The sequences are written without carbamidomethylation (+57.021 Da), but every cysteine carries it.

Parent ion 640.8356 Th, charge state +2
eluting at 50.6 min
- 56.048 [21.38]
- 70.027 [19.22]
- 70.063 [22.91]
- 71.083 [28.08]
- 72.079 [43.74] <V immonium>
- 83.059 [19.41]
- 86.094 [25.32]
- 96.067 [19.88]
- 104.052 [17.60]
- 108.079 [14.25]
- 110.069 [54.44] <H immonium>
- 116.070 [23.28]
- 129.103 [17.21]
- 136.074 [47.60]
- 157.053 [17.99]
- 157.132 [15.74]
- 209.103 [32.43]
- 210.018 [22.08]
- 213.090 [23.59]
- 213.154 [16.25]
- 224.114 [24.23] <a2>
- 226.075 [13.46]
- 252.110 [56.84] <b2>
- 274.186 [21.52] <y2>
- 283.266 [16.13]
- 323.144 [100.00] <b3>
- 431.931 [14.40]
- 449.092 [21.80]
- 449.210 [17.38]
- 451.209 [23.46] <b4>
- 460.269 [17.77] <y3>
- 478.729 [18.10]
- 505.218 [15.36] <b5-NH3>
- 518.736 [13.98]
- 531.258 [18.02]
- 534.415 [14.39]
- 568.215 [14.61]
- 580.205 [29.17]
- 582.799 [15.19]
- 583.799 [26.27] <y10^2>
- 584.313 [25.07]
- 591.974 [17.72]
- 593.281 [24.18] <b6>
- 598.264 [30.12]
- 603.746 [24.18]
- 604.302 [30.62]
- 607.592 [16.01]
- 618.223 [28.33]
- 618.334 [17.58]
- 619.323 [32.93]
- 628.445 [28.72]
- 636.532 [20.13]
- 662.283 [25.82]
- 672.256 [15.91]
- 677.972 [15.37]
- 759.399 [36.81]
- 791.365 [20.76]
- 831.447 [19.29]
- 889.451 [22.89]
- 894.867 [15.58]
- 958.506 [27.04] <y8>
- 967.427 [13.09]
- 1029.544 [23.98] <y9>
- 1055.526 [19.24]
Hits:
1. [Carbamyl]-AHAQAAVEWVR, very likely, 90%
Formula: C56H85N19O16; Theoretical neutral mass: 1279.6422 Da; Mass error: +11.3 ppm; Matched intensity: 30%; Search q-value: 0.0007; Source protein: 1,2-phenylacetyl-CoA epoxidase subunit A (paaA, I3RB89); Residues: 285-295

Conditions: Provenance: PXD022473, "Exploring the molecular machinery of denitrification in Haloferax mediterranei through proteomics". Sample: Haloferax mediterranei ATCC 33500. Sample details: strain: R-4 (ATCC 33500); material: membrane fraction (detergent micelles); genotype: wild type; treatment: anaerobic with 50 mM nitrate (denitrifying); time: 6 days anaerobic incubation; medium: 20% salt water with 0.5% yeast extract; extract: Triton X-100 solubilised membrane proteins; method: reversed-phase peptide LC, positive ESI QTOF, Auto MS/MS. For digestion, trypsin was used. Peptides were fragmented with CID.